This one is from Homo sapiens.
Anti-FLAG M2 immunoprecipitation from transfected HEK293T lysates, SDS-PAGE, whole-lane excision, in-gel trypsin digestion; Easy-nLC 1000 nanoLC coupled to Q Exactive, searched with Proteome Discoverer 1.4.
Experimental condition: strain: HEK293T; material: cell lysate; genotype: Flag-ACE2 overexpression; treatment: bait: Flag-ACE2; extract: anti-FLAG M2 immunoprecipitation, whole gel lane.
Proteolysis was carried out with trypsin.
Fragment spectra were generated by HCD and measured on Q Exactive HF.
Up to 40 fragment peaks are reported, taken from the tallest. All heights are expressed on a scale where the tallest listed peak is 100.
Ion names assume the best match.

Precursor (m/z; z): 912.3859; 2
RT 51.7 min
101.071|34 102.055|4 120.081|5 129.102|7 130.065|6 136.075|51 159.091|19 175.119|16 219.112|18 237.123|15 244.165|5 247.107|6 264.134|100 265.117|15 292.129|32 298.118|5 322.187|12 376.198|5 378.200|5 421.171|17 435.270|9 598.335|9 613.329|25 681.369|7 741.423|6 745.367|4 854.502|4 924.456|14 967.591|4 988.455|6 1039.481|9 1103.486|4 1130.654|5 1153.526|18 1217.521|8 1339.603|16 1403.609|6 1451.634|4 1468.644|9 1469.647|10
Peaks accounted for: y_1 +R = 175.119, y_2 +F = 322.187, y_3 +L = 435.270, y_4 +Y = 598.335, y_5 +M(+15.99) = 745.367, y_7 +NE = 988.455, y_8 +D = 1103.486, y_9 +N = 1217.521, y_10 +W = 1403.609, b_2 +(+57.02)-AY = 292.129, b_3 +E = 421.171, y_5-64 = 681.369, y_7-64 = 924.456, y_8-64 = 1039.481, y_9-64 = 1153.526, y_10-64 = 1339.603, y_11-64 = 1468.644, a_1 = 101.071, a_2 = 264.134, immonium E = 102.055, immonium F = 120.081, immonium Y = 136.075, immonium W = 159.091, y_11-64 13C = 1469.647
Call: (+57.02)-AYEWNDNEM(+15.99)YLFR
Confidence: 0.70
Could also be: anything else (confidence 0.30)
Measured neutral mass: 1822.757 Da